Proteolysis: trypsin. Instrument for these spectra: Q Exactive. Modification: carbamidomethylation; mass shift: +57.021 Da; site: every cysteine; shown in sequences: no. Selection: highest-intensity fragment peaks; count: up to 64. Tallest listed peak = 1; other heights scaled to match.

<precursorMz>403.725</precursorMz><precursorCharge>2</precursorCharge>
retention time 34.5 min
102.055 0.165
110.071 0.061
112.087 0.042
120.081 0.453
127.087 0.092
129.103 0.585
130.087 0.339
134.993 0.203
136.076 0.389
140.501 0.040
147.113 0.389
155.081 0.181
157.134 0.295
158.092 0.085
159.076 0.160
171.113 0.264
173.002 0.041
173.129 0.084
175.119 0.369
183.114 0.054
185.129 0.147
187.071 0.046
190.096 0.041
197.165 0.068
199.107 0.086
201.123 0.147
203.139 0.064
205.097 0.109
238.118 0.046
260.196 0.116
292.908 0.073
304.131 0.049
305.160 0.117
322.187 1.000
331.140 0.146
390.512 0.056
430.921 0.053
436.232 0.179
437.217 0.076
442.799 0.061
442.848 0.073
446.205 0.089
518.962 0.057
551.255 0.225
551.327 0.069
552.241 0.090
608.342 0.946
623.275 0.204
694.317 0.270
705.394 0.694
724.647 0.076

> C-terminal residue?
K, lysine.

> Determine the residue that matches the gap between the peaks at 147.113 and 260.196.
Here the gap is 113.083, a match for leucine or isoleucine (L/I) with its residue mass of 113.084.

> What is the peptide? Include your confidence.
TPGFGSIK
Estimated probability: 0.99
Runners-up: none close

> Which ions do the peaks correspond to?
ion	m/z
y6	608.342
y7	705.394
y1-H2O	129.103
imm F	120.081
y1	147.113
y1-NH3	130.087
a2	171.113
y2	260.196
int. PGFGS	446.205
b2	199.107
y5	551.327
b3-H2O	238.118

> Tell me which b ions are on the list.
b2.